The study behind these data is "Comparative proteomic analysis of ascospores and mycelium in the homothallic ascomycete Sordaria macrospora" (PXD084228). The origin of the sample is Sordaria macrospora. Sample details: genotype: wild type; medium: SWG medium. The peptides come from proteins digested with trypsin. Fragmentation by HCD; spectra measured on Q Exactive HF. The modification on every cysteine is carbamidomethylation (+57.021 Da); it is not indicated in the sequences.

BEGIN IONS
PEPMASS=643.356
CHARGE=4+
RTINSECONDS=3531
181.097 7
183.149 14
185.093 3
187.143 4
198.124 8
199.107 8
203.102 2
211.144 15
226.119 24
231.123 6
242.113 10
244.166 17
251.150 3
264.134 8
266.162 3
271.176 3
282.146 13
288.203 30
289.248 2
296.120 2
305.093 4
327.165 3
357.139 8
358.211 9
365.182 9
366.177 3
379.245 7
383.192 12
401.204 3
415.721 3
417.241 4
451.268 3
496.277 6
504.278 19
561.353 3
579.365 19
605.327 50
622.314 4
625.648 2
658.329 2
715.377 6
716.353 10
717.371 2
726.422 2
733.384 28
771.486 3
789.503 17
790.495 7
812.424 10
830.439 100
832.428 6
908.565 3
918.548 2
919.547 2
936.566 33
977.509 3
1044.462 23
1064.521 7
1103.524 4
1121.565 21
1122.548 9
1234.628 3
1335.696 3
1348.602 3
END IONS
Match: KHLSLPLFPTTTIGSFPQTSEIR (prob. 99%)
Mods: none | Calculated monoisotopic mass: 2569.3904 Da | Share of listed intensity explained: 73% | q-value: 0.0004 | Species: Sordaria macrospora | Observed mass: 2569.395 Da | Order not fixed by the main ion series: K1-H2, S4-L5, P6-L7, P9-T11, G14-S15, I22-R23
Assignments:
181.097,internal-PT-H2O
183.149,internal-LP-CO
185.093,internal-TT-H2O
198.124,internal-PQ-CO
199.107,internal-PT
203.102,internal-TT
211.144,internal-LP
226.119,internal-PQ
251.150,internal-HL
266.162,b2
271.176,y2-NH3
288.203,y2
327.165,internal-PQT
358.211,internal-PLF
379.245,b3
401.204,internal-PTTT
415.721,y7^2
417.241,y3
451.268,internal-HLSL
504.278,y4
561.353,b5-H2O
579.365,b5
605.327,y5
715.377,y6-H2O
716.353,y6-NH3
733.384,y6
771.486,b7-H2O
789.503,b7
812.424,y7-H2O
830.439,y7
918.548,b8-H2O
919.547,b8-NH3
936.566,b8
977.509,y8
1121.565,y10
1234.628,y11
1335.696,y12